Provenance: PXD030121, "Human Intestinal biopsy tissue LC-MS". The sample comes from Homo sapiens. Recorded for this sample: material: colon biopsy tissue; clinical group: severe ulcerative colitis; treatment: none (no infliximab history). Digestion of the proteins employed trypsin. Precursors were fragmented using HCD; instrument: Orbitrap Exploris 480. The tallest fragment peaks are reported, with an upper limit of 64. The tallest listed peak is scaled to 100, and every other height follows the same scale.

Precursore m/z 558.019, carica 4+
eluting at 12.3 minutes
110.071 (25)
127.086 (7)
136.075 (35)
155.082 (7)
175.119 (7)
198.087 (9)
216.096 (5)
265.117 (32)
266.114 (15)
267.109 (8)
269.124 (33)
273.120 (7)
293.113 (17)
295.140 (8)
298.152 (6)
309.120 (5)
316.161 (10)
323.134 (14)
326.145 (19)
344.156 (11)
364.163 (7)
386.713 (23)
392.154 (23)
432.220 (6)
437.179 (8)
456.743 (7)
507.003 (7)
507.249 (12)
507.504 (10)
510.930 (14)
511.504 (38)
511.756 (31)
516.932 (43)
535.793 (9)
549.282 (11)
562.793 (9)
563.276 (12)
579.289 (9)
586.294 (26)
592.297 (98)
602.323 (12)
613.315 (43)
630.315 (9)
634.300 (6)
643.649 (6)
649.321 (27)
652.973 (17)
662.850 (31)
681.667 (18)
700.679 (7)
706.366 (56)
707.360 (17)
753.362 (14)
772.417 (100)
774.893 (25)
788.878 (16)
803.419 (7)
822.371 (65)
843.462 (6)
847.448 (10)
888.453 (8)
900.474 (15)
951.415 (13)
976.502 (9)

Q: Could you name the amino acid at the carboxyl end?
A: Arginine, R.

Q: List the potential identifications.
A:
1. EGPGNPEHSVTGRPPDTAASPR	99%

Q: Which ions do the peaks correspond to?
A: H immonium at 110.071, y1 at 175.119, b3-H2O at 266.114, internal-PGN at 269.124, b4-H2O at 323.134, internal-GPGN at 326.145, internal-PEH at 364.163, b5-H2O at 437.179, y20^4+ at 511.504, y20^4+ isotope at 511.756, y15^3+ at 516.932, y11^2+ at 562.793, y17^3+ at 592.297, y6 at 602.323, y12^2+ at 613.315, y18^3+ at 630.315, y19^3+ at 649.321, y13^2+ at 662.850, y20^3+ at 681.667, y21^3+ at 700.679, y14^2+ at 706.366, y15^2+ at 774.893